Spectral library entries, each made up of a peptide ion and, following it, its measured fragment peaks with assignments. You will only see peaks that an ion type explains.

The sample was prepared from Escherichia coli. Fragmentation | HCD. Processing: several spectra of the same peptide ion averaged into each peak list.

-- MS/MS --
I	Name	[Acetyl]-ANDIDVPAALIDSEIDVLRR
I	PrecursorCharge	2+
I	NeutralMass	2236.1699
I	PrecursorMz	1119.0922
ProductMz,int,assignment
175.119,21,y1
343.123,11,b3
353.219,4,internal PAAL
456.207,5,b4
543.372,33,y4
553.229,5,b5-H2O
571.234,30,b5
581.329,17,internal PAALID
670.302,14,b6
700.397,4,y12²⁺
771.483,4,y6
784.443,29,y14²⁺
825.464,4,y15-NH3²⁺
833.977,100,y15²⁺
948.033,46,y17²⁺
969.544,4,y8-H2O
987.559,38,y8
1062.557,4,y19²⁺
1063.073,4,y19²⁺ M+1
1110.089,34,parent-H2O²⁺
1550.864,9,y14-NH3
1567.865,8,y14
Estimated confidence: high, 99%

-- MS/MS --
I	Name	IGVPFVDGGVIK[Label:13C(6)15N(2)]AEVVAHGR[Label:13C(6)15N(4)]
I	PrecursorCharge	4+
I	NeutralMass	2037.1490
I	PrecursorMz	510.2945
ProductMz,int,assignment
102.055,7,imm E
110.071,44,imm H
120.081,100,imm F
143.118,14,a2
171.112,39,b2
173.055,10,internal DG
185.127,24,y1
190.107,9,y3²⁺
201.086,12,internal AE
209.103,15,internal AH
214.118,10,internal GGV
217.133,94,internal PF-CO
230.077,37,internal DGG
242.148,23,y2
245.128,53,internal PF
250.200,9,internal IK[Label:13C(6)15N(2)]
379.207,27,y3
450.244,48,y4
459.222,11,internal PFVD
492.788,9,y9²⁺
549.311,40,y5
648.380,35,y6
713.399,8,y14²⁺
777.422,36,y7
830.443,7,y8-H2O
848.459,79,y8
984.568,53,y9
1097.652,20,y10
Estimated confidence: high, 99%